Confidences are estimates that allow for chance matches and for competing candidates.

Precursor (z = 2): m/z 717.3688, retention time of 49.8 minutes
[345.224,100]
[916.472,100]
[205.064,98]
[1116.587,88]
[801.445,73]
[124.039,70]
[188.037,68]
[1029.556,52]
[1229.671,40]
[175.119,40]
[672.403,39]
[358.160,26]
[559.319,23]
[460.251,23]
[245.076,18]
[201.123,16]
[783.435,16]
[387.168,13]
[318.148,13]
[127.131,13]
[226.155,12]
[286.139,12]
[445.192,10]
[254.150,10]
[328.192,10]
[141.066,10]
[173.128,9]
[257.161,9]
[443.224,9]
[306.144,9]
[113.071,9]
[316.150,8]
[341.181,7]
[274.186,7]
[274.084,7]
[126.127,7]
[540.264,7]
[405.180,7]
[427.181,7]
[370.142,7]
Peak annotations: 141.07 b2-64, 173.13 internal LS-28, 175.12 y1, 201.12 internal LS, 205.06 b2, 245.08 internal DE, 254.15 b3-64, 257.16 y2-17, 274.19 y2, 286.14 internal VDA, 316.15 internal SID, 318.15 b3, 341.18 b4-64, 345.22 y3, 358.16 internal IDE, 387.17 b4-18, 405.18 b4, 443.22 y4-17, 445.19 internal SIDE, 460.25 y4, 559.32 y5, 672.40 y6, 783.44 y7-18, 801.45 y7, 916.47 y8, 1029.56 y9, 1116.59 y10, 1229.67 y11
Candidate sequences:
  GM(ox)LSIDELVDAVR, probability 99%
Modified residues: oxidation on M2; Elemental formula: C60H104N16O22S; Calculated mass: 1432.7232 Da; Precursor mass error: -0.1 ppm; Explained intensity: 80%; Bonds covered: 11 of 12; Source protein: EF-hand domain-containing protein (KCV87_01120, A0AA45L7K1); Position in protein: 152-164; Specificity: one end was not made by the enzyme

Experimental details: Sample: Actinosynnema pretiosum. The sample: strain: ATCC 31280; material: mycelium cell lysate; genotype: wild type; extract: photoaffinity probe pull-down, streptavidin enrichment; tmt mix: dead-YNE control probe (126) and QG-YNE AP-3 probe (127). Digestion was done with trypsin. These are HCD spectra acquired on Orbitrap Fusion Lumos.